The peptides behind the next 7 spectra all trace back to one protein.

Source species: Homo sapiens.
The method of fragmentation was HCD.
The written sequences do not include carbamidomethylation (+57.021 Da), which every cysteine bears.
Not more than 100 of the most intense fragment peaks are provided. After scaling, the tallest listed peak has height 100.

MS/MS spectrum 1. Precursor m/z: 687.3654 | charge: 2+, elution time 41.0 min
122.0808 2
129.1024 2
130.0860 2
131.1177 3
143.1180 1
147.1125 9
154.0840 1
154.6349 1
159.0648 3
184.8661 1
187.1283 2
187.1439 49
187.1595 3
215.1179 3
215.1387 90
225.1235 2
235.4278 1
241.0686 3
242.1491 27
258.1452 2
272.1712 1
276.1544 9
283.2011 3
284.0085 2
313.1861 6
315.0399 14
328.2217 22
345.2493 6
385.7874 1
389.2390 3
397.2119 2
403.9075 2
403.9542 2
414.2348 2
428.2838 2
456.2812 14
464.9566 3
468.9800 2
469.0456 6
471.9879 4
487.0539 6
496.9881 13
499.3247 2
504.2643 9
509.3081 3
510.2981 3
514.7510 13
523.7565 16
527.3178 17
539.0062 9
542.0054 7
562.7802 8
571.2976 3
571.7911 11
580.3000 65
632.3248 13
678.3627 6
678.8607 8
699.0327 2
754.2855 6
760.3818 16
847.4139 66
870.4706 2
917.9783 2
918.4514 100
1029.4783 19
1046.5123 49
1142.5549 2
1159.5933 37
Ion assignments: 129.1024 (y(1)-H2O) | 130.0860 (y(1)-NH3) | 147.1125 (y(1)) | 187.1439 (a(2)) | 215.1387 (b(2)) | 242.1491 (int(LQ)) | 258.1452 (y(2)-H2O) | 276.1544 (y(2)) | 313.1861 (int(LQA)) | 328.2217 (b(3)) | 389.2390 (y(3)) | 428.2838 (a(4)) | 456.2812 (b(4)) | 499.3247 (a(5)) | 504.2643 (y(4)) | 509.3081 (b(5)-H2O) | 514.7510 (y(9)-H2O^2+) | 523.7565 (y(9)^2+) | 527.3178 (b(5)) | 571.2976 (y(10)-H2O^2+) | 571.7911 (y(10)-NH3^2+) | 580.3000 (y(10)^2+) | 632.3248 (y(5)) | 678.3627 (p-H2O^2+) | 678.8607 (p-H2O^2+ 13C) | 760.3818 (y(6)) | 847.4139 (y(7)) | 870.4706 (b(8)) | 918.4514 (y(8)) | 1029.4783 (y(9)-NH3) | 1046.5123 (y(9)) | 1159.5933 (y(10))
First choice: TLLQASQQDLEK (prob. 99%)

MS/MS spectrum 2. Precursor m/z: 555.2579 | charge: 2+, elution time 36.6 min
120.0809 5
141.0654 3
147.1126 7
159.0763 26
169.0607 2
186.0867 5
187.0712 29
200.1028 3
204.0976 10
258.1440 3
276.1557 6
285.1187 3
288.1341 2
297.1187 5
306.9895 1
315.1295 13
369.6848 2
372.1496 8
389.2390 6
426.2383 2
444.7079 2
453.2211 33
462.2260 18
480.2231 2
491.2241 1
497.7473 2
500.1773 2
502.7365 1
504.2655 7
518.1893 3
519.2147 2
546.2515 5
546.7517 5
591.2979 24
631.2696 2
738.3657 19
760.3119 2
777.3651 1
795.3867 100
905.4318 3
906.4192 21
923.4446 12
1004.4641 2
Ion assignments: 120.0809 (immonium F) | 147.1126 (y(1)) | 159.0763 (a(2)) | 169.0607 (b(2)-H2O) | 186.0867 (int(QG)) | 187.0712 (b(2)) | 200.1028 (int(AQ)) | 258.1440 (y(2)-H2O) | 276.1557 (y(2)) | 297.1187 (b(3)-H2O) | 315.1295 (b(3)) | 369.6848 (y(6)^2+) | 372.1496 (b(4)) | 389.2390 (y(3)) | 453.2211 (y(8)-H2O^2+) | 462.2260 (y(8)^2+) | 491.2241 (a(5)) | 497.7473 (y(9)^2+) | 504.2655 (y(4)) | 519.2147 (b(5)) | 546.2515 (p-H2O^2+) | 546.7517 (p-H2O^2+ 13C) | 591.2979 (y(5)) | 738.3657 (y(6)) | 795.3867 (y(7)) | 905.4318 (y(8)-H2O) | 906.4192 (y(8)-NH3) | 923.4446 (y(8))
First choice: DAQGFSDLEK (prob. 99%)

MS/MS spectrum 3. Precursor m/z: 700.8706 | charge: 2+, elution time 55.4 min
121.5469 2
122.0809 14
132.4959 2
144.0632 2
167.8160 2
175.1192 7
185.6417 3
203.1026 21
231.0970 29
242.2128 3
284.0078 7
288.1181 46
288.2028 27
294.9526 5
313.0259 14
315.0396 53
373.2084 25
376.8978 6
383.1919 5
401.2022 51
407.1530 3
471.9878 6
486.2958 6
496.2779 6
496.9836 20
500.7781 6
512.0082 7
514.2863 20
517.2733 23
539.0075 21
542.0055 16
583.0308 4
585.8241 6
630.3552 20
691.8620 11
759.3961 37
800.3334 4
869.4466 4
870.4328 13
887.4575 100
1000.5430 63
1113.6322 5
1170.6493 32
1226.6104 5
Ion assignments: 175.1192 (y(1)) | 203.1026 (a(2)) | 231.0970 (b(2)) | 288.1181 (b(3)) | 288.2028 (y(2)) | 373.2084 (a(4)) | 383.1919 (b(4)-H2O) | 401.2022 (b(4)) | 496.2779 (b(5)-H2O) | 500.7781 (y(8)^2+) | 514.2863 (b(5)) | 517.2733 (y(4)) | 585.8241 (y(10)^2+) | 630.3552 (y(5)) | 691.8620 (p-H2O^2+) | 759.3961 (y(6)) | 869.4466 (y(7)-H2O) | 870.4328 (y(7)-NH3) | 887.4575 (y(7)) | 1000.5430 (y(8)) | 1113.6322 (y(9)) | 1170.6493 (y(10)) | 1226.6104 (b(11))
First choice: TEGLIQEINDLR (prob. 99%)

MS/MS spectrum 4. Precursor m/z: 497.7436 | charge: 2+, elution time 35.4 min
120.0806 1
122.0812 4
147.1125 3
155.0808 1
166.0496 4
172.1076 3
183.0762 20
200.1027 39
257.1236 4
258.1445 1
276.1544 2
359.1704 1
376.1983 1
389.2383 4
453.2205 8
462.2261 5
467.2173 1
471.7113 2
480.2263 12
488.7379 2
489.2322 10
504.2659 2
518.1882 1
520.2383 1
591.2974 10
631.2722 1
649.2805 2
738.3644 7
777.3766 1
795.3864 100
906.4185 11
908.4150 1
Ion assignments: 120.0806 (immonium F) | 147.1125 (y(1)) | 172.1076 (a(2)) | 183.0762 (b(2)-NH3) | 200.1027 (b(2)) | 257.1236 (b(3)) | 258.1445 (y(2)-H2O) | 276.1544 (y(2)) | 389.2383 (y(3)) | 453.2205 (y(8)-H2O^2+) | 462.2261 (y(8)^2+) | 488.7379 (p-H2O^2+) | 489.2322 (p-NH3^2+) | 504.2659 (y(4)) | 591.2974 (y(5)) | 738.3644 (y(6)) | 777.3766 (y(7)-H2O) | 795.3864 (y(7)) | 906.4185 (y(8)-NH3)
First choice: AQGFSDLEK (prob. 99%)

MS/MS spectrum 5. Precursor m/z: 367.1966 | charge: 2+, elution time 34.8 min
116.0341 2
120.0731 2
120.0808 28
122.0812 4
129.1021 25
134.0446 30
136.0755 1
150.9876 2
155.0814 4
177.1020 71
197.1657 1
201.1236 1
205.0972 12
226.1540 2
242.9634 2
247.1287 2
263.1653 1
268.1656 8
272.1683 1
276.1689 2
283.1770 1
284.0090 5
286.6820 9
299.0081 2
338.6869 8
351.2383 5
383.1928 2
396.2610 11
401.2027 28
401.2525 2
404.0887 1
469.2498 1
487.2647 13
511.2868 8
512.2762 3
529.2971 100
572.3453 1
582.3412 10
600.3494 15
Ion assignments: 116.0341 (y(1)-H2O) | 120.0808 (immonium F) | 134.0446 (y(1)) | 155.0814 (int(PG)) | 177.1020 (a(2)) | 205.0972 (b(2)) | 226.1540 (int(KP)) | 247.1287 (y(2)) | 268.1656 (int(PGL)) | 276.1689 (int(FK)) | 283.1770 (int(KPG)) | 338.6869 (y(6)^2+) | 383.1928 (y(4)-H2O) | 396.2610 (int(KPGL)) | 401.2027 (y(4)) | 487.2647 (b(5)) | 511.2868 (y(5)-H2O) | 512.2762 (y(5)-NH3) | 529.2971 (y(5)) | 582.3412 (b(6)-H2O) | 600.3494 (b(6))
First choice: GFKPGLD (prob. 98%)

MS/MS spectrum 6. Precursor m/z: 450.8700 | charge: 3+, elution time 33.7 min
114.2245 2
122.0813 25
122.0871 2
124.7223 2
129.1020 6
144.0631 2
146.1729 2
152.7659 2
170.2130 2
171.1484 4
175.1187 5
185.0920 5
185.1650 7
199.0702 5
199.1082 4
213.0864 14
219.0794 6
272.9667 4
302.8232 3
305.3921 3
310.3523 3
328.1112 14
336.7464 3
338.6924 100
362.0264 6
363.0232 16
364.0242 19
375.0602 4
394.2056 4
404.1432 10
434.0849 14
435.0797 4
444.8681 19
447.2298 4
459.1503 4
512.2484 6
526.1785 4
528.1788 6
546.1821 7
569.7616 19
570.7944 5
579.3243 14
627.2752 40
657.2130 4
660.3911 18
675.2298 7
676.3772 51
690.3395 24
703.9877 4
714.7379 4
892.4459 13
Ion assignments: 175.1187 (y(1)) | 185.0920 (a(2)) | 213.0864 (b(2)) | 219.0794 (int(MS)) | 328.1112 (b(3)) | 338.6924 (y(5)^2+) | 394.2056 (y(6)-H2O^2+) | 444.8681 (p-H2O^3+) | 459.1503 (b(4)) | 512.2484 (y(8)^2+) | 528.1788 (b(5)-H2O) | 546.1821 (b(5)) | 569.7616 (y(9)^2+) | 579.3243 (y(4)) | 627.2752 (y(10)^2+) | 657.2130 (b(6)-H2O) | 675.2298 (b(6)) | 676.3772 (y(5)) | 892.4459 (y(7))
First choice: PDDMSEPEFKR (prob. 99%)

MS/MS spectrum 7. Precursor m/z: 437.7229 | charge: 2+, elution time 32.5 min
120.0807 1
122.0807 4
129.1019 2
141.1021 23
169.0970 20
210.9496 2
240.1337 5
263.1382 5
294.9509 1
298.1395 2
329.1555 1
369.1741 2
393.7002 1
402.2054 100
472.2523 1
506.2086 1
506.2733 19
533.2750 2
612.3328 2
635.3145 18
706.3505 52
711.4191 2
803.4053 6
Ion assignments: 120.0807 (immonium F) | 141.1021 (a(2)) | 169.0970 (b(2)) | 240.1337 (b(3)) | 263.1382 (y(2)) | 298.1395 (int(PAE)) | 369.1741 (b(4)) | 402.2054 (y(7)^2+) | 506.2733 (y(4)) | 635.3145 (y(5)) | 706.3505 (y(6)) | 803.4053 (y(7))
First choice: APAESRPF (prob. 99%)

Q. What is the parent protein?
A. Liprin-beta-1 (PPFIBP1, Q86W92).

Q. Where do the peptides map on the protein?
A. TEGLIQEINDLR (200-211), DAQGFSDLEK (367-376), AQGFSDLEK (368-376), APAESRPF (490-497), PDDMSEPEFKR (606-616), TLLQASQQDLEK (677-688), GFKPGLD (941-947).

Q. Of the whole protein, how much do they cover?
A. 60 out of 1011 residues (6%).